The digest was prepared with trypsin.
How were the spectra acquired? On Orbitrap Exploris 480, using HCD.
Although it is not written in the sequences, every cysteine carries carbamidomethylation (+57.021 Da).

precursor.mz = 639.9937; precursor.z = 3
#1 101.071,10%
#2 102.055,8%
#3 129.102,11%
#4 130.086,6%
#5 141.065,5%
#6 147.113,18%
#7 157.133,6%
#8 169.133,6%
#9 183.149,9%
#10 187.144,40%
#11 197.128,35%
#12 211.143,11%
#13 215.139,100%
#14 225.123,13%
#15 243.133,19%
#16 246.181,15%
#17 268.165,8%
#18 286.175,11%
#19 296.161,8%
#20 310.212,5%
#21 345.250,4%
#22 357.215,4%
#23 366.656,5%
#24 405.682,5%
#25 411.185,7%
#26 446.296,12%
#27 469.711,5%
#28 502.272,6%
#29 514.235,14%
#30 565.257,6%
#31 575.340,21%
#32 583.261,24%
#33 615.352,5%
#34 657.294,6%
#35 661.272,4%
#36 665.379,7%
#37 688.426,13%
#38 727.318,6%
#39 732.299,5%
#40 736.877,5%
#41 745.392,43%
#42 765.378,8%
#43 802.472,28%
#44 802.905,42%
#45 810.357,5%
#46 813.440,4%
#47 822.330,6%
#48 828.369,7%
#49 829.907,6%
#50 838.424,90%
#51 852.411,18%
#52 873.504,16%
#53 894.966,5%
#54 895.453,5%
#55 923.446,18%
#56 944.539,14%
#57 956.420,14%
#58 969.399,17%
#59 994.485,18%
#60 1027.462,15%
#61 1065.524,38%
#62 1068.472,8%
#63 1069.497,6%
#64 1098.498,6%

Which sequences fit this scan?
ELADCRTQAANIETVVK, probability 99%

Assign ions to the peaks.
m/z 215.139: a2+
m/z 838.424: y15++
m/z 745.392: y13++
m/z 802.905: y14++
m/z 802.472: y7+
m/z 575.340: y5+
m/z 243.133: b2+
m/z 147.113: y1+
m/z 873.504: y8+
m/z 1027.462: b9-H2O+
m/z 246.181: y2+
m/z 514.235: b9-H2O++
m/z 944.539: y9+
m/z 956.420: b8-H2O+
m/z 225.123: b2-H2O+
m/z 688.426: y6+
m/z 446.296: y4+
m/z 286.175: a3+
m/z 129.102: y1-H2O+
m/z 101.071: Imm-Q
m/z 102.055: a1+
m/z 296.161: b3-H2O+
m/z 665.379: y12++
m/z 411.185: b4-H2O+
m/z 828.369: b7-H2O+
m/z 727.318: b6-H2O+
m/z 130.086: y1-NH3+
m/z 829.907: y15-NH3++
m/z 1098.498: b10-H2O+
m/z 894.966: y16++
m/z 736.877: y13-NH3++
m/z 345.250: y3+
Looks chimeric with: TLAAASSLGMTEK (2+, m/z 640.33): b4+ 357.215, y7+ 765.378, y8+ 852.411, y9+ 923.446, y10+ 994.485, y11+ 1065.524